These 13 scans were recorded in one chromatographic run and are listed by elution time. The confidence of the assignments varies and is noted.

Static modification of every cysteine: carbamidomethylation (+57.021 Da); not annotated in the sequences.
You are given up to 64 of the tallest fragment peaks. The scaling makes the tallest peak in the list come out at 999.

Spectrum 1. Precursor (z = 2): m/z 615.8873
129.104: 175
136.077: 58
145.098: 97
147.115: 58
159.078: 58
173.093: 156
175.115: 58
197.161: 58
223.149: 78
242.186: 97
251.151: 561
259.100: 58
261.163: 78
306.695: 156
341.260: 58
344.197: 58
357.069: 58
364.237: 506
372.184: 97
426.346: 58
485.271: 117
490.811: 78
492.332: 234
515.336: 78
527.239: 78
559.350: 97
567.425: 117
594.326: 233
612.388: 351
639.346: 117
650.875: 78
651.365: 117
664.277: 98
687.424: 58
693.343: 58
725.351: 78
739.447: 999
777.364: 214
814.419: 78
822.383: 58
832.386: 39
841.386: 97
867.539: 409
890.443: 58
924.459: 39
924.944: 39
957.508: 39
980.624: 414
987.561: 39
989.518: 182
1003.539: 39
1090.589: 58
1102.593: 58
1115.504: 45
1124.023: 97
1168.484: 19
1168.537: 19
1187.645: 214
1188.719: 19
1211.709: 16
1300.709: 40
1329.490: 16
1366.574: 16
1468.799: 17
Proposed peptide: LHLKPVPGITR 90%
Formula: C57H99N17O13
Calculated mass: 1229.7608 Da
Intensity explained: 43%
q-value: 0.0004
Residues whose order the peaks leave open: P5-R11
Annotated peaks: y7 = 739.45; b2 = 251.15; b3 = 364.24; y9 = 980.62; y8 = 867.54; b4 = 492.33; int. LK = 242.19; y10^2 = 559.35; y9^2 = 490.81

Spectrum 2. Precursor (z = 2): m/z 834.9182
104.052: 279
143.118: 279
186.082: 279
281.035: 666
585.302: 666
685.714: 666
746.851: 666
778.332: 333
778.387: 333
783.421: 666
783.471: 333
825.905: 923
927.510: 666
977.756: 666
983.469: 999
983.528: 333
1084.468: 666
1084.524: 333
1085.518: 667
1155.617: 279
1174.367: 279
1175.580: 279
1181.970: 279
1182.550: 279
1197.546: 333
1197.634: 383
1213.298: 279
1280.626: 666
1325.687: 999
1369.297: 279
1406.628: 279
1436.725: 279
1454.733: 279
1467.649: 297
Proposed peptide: SQQQITAEGVISDHR 90%
Formula: C68H113N23O26
Calculated mass: 1667.8227 Da
Intensity explained: 29%
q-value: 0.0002
Residues whose order the peaks leave open: S1-Q3, T6-E8, G9-I11, S12-R15
Annotated peaks: y12 = 1325.69; parent-H2O^2 = 825.91; b5 = 585.30; y7 = 783.42; y11 = 1197.63; y10 = 1084.52; b11 = 1155.62; y13-NH3 = 1436.73

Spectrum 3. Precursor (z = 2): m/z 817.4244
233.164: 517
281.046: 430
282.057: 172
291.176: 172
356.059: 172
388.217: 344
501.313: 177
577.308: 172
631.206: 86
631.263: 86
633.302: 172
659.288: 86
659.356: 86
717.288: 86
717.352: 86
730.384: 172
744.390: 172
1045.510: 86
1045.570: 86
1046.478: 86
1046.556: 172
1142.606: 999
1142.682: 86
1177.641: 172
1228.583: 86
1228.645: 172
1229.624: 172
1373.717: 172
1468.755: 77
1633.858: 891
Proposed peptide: FLGSSPTGEVASLPSGK 90%
Formula: C72H116N18O25
Calculated mass: 1632.8359 Da
Intensity explained: 56%
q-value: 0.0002
Residues whose order the peaks leave open: F1-L2, G3-S4, T7-S12, P14-K17
Annotated peaks: y12 = 1142.61; parent = 1633.86; a2 = 233.16; y4 = 388.22; y5 = 501.31; b13-H2O = 1228.65; y13 = 1229.62; y15 = 1373.72; y11 = 1045.57; y16-H2O = 1468.76

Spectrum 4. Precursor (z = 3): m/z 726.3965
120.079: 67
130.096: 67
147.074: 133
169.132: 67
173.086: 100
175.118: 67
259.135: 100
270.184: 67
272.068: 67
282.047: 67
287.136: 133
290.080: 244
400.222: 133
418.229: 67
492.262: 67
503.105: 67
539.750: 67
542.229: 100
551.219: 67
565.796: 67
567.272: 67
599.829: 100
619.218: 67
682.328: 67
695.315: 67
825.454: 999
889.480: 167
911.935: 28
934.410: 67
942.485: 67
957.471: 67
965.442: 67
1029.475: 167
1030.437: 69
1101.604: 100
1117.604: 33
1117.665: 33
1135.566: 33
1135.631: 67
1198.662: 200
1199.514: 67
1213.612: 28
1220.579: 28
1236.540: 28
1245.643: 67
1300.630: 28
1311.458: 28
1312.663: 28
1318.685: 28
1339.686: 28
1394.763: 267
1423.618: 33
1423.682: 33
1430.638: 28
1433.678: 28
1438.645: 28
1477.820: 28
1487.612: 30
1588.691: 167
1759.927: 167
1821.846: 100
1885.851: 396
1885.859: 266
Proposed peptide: TANLQPGTPVPCLLTVKPDR 90%
Formula: C95H161N27O29S
Calculated mass: 2176.1674 Da
Intensity explained: 39%
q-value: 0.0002
Residues whose order the peaks leave open: T1-N3, P6-T8, P9-V10, C12-D19
Annotated peaks: y15^2 = 825.45; y12 = 1394.76; y10 = 1198.66; y16^2 = 889.48; y16-H2O = 1759.93; b3 = 287.14; b4 = 400.22; a3 = 259.14; y10^2 = 599.83; y9 = 1101.60; y1 = 175.12; y13-H2O = 1477.82

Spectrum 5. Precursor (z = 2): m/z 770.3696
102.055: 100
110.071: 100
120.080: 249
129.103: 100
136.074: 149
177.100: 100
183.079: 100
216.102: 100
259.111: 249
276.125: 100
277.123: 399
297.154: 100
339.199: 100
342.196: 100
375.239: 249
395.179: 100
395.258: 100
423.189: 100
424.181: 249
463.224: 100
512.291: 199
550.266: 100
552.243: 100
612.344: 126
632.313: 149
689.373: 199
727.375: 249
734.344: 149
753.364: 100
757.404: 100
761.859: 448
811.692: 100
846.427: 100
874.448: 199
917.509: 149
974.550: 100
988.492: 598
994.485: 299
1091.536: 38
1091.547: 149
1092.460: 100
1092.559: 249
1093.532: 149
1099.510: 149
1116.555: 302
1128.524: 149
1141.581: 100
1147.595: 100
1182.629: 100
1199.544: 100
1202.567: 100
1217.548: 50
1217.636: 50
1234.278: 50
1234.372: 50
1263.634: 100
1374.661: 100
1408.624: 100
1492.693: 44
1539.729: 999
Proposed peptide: [Acetyl]-SFFQNFNTHSLR 99%
Formula: C70H98N20O20
Calculated mass: 1538.7266 Da
Intensity explained: 53%
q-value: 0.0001
Residues whose order the peaks leave open: S1-F2, N7-T8, S10-R12
Annotated peaks: parent = 1539.73; y8 = 988.49; parent-NH3^2 = 761.86; b2 = 277.12; y9 = 1116.56; imm. F = 120.08; b2-H2O = 259.11; y3 = 375.24; b3 = 424.18; y6 = 727.38; y4 = 512.29; y7 = 874.45; y10^2 = 632.31; y9-NH3 = 1099.51; a1 = 102.06; imm. H = 110.07; y9-NH3^2 = 550.27; b4 = 552.24; y10 = 1263.63

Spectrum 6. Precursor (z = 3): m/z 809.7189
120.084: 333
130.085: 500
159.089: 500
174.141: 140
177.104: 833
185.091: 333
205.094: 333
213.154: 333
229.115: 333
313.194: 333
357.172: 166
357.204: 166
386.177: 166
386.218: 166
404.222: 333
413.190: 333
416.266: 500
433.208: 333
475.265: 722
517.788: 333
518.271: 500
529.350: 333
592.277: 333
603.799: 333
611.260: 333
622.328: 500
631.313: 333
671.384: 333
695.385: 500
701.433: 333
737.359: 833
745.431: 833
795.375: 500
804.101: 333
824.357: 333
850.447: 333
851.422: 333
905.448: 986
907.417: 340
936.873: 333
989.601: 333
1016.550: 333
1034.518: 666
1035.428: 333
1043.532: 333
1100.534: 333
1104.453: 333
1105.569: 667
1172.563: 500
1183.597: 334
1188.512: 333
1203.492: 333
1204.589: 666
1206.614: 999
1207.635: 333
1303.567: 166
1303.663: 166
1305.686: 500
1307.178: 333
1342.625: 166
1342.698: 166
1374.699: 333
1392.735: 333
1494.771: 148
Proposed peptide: VMSEETTQESVTSLCDTILQR 90%
Formula: C98H167N27O40S2
Calculated mass: 2426.1305 Da
Intensity explained: 26%
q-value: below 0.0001
Residues whose order the peaks leave open: V1-E9, S13-L14, D16-T17, L19-R21
Annotated peaks: y10 = 1206.61; y7 = 905.45; y6 = 745.43; y9 = 1105.57; y3 = 416.27; y11 = 1305.69; y4 = 529.35; y10^2 = 603.80; b9 = 1035.43; b10-H2O = 1104.45; y12-H2O = 1374.70; y12 = 1392.74

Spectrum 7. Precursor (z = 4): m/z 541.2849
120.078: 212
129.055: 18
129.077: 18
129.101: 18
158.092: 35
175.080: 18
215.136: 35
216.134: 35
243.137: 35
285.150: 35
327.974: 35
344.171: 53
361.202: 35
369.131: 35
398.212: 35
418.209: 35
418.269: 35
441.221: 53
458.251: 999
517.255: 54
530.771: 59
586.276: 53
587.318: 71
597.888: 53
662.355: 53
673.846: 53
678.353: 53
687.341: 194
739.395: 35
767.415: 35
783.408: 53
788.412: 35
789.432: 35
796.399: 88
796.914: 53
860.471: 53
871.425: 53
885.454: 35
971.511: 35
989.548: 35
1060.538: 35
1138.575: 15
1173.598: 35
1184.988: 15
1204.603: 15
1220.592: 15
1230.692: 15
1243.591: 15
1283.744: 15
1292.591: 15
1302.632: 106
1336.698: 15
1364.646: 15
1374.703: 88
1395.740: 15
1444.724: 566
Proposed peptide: IETMLHTPHIEAAFLPWR 99%
Formula: C101H152N26O25S
Calculated mass: 2161.1143 Da
Intensity explained: 65%
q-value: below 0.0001
Residues whose order the peaks leave open: I1-E2, T3-T7, P8-H9, W17-R18
Annotated peaks: y3 = 458.25; b13 = 1444.72; b12^2 = 687.34; b11 = 1302.63; b14^2 = 796.40; b10^2 = 587.32; b9^2 = 530.77; y2-NH3 = 344.17; y3-NH3 = 441.22; b12-H2O^2 = 678.35; y7 = 860.47; y1-NH3 = 158.09; a2 = 215.14; b2 = 243.14; y2 = 361.20; y6 = 789.43; y8-H2O = 971.51; b9 = 1060.54; b10 = 1173.60; y11 = 1336.70

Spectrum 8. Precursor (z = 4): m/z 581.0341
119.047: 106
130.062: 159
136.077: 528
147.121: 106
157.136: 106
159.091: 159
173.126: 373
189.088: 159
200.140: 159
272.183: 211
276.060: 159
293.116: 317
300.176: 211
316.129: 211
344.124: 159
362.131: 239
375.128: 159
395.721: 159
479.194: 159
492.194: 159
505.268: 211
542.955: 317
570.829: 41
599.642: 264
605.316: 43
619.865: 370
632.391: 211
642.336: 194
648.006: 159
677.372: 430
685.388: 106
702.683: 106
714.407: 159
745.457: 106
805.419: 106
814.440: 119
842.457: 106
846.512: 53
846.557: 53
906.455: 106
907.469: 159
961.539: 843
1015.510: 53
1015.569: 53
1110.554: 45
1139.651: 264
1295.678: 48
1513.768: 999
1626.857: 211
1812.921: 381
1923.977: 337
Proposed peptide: ESYEWLCDVLHVYRPAQR 90%
Formula: C104H153N29O30S
Calculated mass: 2320.1059 Da
Intensity explained: 54%
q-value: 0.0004
Residues whose order the peaks leave open: E1-Y3, L10-V12, Y13-R18
Annotated peaks: y12 = 1513.77; imm. Y = 136.08; y11^2 = 677.37; y14 = 1812.92; y10^2 = 619.87; y15-H2O = 1923.98; int. YE = 293.12; y13^3 = 542.96; y9 = 1139.65; b3-H2O = 362.13; int. EW = 316.13; y12^3 = 505.27; y13 = 1626.86; imm. W = 159.09; a2 = 189.09; y6^2 = 395.72; int. YEW = 479.19; y15^3 = 648.01; y13-NH3^2 = 805.42

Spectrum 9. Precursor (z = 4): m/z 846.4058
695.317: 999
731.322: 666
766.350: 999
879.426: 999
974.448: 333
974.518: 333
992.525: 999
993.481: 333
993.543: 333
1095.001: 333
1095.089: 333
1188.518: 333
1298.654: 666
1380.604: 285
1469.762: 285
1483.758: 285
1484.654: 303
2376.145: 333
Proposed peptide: VAELEHDLLMFKNQYDNDQSLLAQYDNR 60% / none of these 40%
Annotated peaks: y5 = 695.32; y6 = 766.35; y7 = 879.43; y8 = 992.53; b11 = 1298.65; y8-H2O = 974.52

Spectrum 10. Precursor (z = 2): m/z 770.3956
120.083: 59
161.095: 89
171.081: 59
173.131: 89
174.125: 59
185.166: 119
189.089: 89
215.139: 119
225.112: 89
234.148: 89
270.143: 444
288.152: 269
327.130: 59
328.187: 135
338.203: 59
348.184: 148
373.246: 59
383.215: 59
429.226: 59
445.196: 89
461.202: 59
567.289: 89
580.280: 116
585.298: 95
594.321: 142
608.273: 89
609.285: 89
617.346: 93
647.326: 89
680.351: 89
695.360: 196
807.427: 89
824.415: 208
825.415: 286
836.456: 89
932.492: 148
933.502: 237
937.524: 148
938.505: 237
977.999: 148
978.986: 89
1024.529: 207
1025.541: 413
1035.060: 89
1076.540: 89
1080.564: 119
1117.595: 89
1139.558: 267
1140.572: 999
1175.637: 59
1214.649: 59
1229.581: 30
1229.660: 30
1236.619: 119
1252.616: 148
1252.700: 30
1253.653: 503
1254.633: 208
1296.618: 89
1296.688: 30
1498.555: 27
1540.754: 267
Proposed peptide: STVIDSLETFVNSK 99%
Formula: C67H110N16O25
Calculated mass: 1538.7828 Da
Intensity explained: 27%
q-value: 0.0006
Residues whose order the peaks leave open: S1-T2, S6-L7, F10-V11, S13-K14
Annotated peaks: b3-H2O = 270.14; b3 = 288.15; y10 = 1139.56; y7 = 824.42; y9 = 1024.53; y6 = 695.36; y3 = 348.18; y5 = 594.32; int. VID = 328.19; b6-H2O = 585.30; b2 = 189.09; y2 = 234.15; int. DSLE = 445.20; imm. F = 120.08

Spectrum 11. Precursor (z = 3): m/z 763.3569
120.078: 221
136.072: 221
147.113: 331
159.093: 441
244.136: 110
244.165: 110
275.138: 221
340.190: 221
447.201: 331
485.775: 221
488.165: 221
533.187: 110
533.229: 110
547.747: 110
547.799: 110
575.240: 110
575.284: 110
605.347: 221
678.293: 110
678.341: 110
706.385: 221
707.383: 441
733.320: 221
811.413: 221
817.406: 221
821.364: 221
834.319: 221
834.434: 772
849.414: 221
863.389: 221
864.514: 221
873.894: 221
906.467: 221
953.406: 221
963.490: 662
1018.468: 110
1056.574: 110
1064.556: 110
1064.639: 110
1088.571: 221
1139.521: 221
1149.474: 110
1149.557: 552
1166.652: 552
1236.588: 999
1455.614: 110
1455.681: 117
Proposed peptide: YGVSITDGCVSWEQTVDMLK 90%
Formula: C99H154N24O34S2
Calculated mass: 2287.0501 Da
Intensity explained: 41%
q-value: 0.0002
Residues whose order the peaks leave open: Y1-C9, T15-L19
Annotated peaks: y10 = 1236.59; y7 = 834.43; y8 = 963.49; y9 = 1149.56; imm. W = 159.09; y1 = 147.11; y6 = 706.39; y7-NH3 = 817.41; b9 = 953.41; b11 = 1139.52; y9^2 = 575.28

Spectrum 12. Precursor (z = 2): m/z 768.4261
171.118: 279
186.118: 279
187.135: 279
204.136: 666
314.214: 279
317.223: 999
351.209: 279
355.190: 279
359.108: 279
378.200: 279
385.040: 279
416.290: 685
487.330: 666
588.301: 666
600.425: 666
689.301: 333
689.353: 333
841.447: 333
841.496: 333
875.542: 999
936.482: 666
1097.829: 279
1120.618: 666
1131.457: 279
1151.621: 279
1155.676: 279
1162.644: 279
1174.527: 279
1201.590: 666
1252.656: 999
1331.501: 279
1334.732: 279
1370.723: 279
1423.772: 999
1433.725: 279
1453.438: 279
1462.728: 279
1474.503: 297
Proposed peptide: IGLDDFQFLAVLGK 90%
Formula: C73H114N16O20
Calculated mass: 1534.8395 Da
Intensity explained: 34%
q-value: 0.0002
Residues whose order the peaks leave open: I1-L3, D4-F6, Q7-L9, G13-K14
Annotated peaks: y3 = 317.22; y8 = 875.54; y11 = 1252.66; y4 = 416.29; y2 = 204.14; y5 = 487.33; y10-NH3 = 1120.62

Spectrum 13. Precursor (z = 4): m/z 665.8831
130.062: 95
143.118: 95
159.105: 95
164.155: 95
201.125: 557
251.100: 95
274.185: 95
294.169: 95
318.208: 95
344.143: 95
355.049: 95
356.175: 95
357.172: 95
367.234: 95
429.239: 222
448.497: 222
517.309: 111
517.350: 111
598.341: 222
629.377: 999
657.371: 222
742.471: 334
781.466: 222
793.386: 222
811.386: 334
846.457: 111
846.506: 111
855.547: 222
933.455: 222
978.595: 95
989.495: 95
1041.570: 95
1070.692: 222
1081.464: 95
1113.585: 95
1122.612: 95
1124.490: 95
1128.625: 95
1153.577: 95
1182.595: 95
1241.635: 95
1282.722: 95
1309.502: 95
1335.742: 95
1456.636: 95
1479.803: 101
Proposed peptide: DLPNKDQLQGQLAGLLTILGGAGLVR 60% / none of these 40%
Annotated peaks: y7 = 629.38; a2 = 201.13; y8 = 742.47; b7 = 811.39; b7-H2O = 793.39; y9 = 855.55; y2 = 274.19; b23-H2O^2 = 1128.63

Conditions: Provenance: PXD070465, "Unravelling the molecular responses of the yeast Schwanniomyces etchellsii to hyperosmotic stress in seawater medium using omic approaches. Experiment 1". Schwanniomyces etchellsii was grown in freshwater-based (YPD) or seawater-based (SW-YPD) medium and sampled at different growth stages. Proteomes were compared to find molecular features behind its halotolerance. Sample conditions: organism: Schwanniomyces etchellsii; strain: CECT 11406; material: yeast cells. Protease: trypsin. The mass spectrometer was TripleTOF 6600+.